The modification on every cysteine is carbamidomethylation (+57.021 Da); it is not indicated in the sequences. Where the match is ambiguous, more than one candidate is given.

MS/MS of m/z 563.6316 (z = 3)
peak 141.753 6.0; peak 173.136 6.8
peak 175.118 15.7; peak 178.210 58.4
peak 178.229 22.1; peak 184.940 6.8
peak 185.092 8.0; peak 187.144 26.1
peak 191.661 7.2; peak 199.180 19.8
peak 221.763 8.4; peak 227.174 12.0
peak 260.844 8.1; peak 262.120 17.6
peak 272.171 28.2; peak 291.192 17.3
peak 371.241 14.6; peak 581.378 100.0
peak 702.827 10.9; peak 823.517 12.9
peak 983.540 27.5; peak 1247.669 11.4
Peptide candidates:
  FNETTLCK(gg)PLVPR [99%]
Molecular formula: C74H121N21O22S | Monoisotopic mass: 1687.8716 Da | Mass error: +0.8 ppm | Share of listed intensity explained: 52% | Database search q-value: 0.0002 | Protein's organism: Homo sapiens
Annotated peaks:
y1	175.12
b2	262.12
y2	272.17
y5++	291.19
y3	371.24
y5	581.38
y6	823.52
y7	983.54

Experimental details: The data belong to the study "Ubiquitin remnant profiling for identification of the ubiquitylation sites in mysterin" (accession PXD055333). This one is from Homo sapiens. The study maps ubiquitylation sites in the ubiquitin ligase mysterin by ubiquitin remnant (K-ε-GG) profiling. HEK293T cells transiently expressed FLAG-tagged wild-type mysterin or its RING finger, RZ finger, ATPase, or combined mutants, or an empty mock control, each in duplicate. Recorded for this sample: strain: HEK293T; material: cells; genotype: mysterin RING finger and RZ finger mutant (H4014N/H4509A) overexpression; extract: K-ε-GG ubiquitin remnant peptide enrichment. Enzymatic digestion was performed using trypsin. Tandem mass spectra were obtained on Orbitrap Fusion Lumos by means of HCD fragmentation.